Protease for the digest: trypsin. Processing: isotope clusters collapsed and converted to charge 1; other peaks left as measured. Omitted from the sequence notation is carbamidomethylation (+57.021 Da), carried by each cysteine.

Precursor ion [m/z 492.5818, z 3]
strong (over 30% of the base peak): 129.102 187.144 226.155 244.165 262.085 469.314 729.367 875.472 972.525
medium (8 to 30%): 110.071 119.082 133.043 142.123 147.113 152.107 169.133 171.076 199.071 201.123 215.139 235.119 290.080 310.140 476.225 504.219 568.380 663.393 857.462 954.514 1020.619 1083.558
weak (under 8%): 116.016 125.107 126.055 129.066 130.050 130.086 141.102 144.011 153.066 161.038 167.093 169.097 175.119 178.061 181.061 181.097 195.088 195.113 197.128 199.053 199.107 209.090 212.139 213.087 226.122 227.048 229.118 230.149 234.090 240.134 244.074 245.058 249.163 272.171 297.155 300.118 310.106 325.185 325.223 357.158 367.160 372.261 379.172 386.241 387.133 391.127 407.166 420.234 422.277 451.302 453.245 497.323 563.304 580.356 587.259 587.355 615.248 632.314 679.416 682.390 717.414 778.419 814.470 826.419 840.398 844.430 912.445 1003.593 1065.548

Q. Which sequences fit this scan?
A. {"LTCEPPDGHPKPK": 0.99}

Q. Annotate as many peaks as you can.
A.
  972.525 y9
  244.165 y2
  129.102 y1-H2O
  875.472 y8
  226.155 y2-H2O
  262.085 internal TC
  187.144 a2
  469.314 y4
  504.219 internal PPDGH
  110.071 imm H
  133.043 imm C(cam)
  290.080 internal CE
  954.514 y9-H2O
  215.139 b2
  663.393 y6
  147.113 y1
  1083.558 y10-H2O
  857.462 y8-H2O
  310.140 internal PPD
  235.119 internal HP
  407.166 internal PDGH
  197.128 b2-H2O
  130.086 y1-NH3
  632.314 internal PDGHPK
  195.088 internal GH
  778.419 y7
  357.158 b3-H2O
  244.074 internal TC-H2O
  213.087 internal PD
  167.093 internal GH-CO
  195.113 internal PP
  234.090 internal TC-CO
  391.127 internal TCE
  451.302 y4-H2O
  367.160 internal PPDG
  420.234 internal GHPK
  387.133 internal CEP
  372.261 y3

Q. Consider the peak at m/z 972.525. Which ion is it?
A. Assignment for m/z 972.525: y9, i.e. the last 9 residues (PPDGHPKPK), charge 1+.